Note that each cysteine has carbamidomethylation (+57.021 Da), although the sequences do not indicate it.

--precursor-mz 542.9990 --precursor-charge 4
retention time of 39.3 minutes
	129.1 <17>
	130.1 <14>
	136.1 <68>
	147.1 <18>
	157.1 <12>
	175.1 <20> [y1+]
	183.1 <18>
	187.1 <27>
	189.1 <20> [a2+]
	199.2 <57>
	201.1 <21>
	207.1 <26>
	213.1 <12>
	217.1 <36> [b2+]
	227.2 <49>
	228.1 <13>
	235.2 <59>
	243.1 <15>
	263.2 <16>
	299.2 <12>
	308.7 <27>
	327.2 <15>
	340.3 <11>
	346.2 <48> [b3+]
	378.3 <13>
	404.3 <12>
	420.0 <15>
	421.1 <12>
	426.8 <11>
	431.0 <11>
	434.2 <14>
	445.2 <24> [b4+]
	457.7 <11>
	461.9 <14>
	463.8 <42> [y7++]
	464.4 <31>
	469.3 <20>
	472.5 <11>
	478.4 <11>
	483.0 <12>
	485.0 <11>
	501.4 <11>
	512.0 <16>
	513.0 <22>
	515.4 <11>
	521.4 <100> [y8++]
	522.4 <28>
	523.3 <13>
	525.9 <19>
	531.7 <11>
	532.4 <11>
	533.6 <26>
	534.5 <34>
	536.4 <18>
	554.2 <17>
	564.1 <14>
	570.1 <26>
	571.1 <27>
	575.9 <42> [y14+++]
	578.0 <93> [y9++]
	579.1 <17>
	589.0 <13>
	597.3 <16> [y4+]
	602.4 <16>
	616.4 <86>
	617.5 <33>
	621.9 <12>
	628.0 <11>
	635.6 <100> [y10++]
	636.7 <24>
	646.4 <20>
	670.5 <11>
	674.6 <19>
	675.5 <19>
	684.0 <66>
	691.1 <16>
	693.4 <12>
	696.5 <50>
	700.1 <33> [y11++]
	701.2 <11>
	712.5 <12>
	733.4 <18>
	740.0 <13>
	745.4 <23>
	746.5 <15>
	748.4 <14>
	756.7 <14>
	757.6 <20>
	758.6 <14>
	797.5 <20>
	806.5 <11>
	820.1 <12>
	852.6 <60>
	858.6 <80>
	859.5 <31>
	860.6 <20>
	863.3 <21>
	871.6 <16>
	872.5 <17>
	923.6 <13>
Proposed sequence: SEEVPDNEDIDSLEEHRR
Confidence: 99%
Theoretical neutral mass: 2167.9618 Da | Precursor mass error: +2.4 ppm | Bonds covered: 10 of 17 | Organism: Toxoplasma gondii | Precursor neutral mass: 2167.967 Da

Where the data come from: Sample source (organism): Toxoplasma gondii. Cryo-EM structures of the Toxoplasma gondii conoid complexes were determined and conoid proteins identified. Proteomics of isolated conoid preparations (gel-separated, pooled sections) supported protein identification; a single run is deposited. Digest: trypsin. MS instrument: Orbitrap Eclipse. Fragment m/z values are accurate only to about 0.5.